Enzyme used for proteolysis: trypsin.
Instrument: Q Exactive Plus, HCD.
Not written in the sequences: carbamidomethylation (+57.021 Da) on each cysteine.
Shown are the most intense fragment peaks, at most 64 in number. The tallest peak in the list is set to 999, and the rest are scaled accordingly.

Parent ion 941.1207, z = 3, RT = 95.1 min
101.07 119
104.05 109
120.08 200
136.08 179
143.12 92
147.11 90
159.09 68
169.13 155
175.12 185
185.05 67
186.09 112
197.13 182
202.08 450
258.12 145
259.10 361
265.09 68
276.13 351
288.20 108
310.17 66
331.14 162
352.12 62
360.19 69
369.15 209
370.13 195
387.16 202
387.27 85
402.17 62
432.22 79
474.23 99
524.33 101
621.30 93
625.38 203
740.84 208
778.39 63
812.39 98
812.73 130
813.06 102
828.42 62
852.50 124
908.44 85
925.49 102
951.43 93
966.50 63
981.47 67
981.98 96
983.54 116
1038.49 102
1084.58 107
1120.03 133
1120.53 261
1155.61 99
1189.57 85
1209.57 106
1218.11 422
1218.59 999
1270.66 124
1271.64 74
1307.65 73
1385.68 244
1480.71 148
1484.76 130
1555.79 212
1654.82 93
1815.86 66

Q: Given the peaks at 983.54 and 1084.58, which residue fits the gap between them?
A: The peaks are 101.04 apart, matching threonine (T) with residue mass 101.05.

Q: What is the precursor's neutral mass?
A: 2820.340 Da; that is (m/z − 1.00728) times 3.

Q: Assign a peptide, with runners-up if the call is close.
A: SNGQPVYNFCVAVDDATMNITHVIR, confident

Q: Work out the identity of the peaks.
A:
- 202.08: b(2)
- 1218.11: y(21)++
- 259.10: b(3)
- 1120.53: y(19)++ M+1
- 1385.68: y(12)
- 1555.79: y(14)
- 369.15: b(4)-H2O
- 625.38: y(5)
- 387.16: b(4)
- 120.08: F immonium
- 370.13: b(4)-NH3
- 175.12: y(1)
- 197.13: int. PV
- 136.08: Y immonium
- 331.14: int. CVA
- 169.13: int. PV-CO
- 1120.03: y(19)++
- 1484.76: y(13)
- 852.50: y(7)
- 1270.66: y(11)
- 101.07: Q immonium
- 983.54: y(8)
- 186.09: int. GQ
- 104.05: M immonium
- 288.20: y(2)
- 1084.58: y(9)
- 1209.57: y(21)-NH3++
- 1038.49: y(18)++
- 524.33: y(4)
- 1155.61: y(10)
- 474.23: int. PVYN
- 981.98: y(17)++ M+1
- 621.30: int. PVYNF
- 387.27: y(3)
- 360.19: int. PVY
- 185.05: b(2)-NH3
- 981.47: y(17)++
- 778.39: y(14)++

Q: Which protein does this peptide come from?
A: glutamate--tRNA ligase (AXG93_1923s1220, A0A176VFJ1), residues 280 to 304.

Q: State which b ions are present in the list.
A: b2, b3 and b4.

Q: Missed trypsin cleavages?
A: None were missed.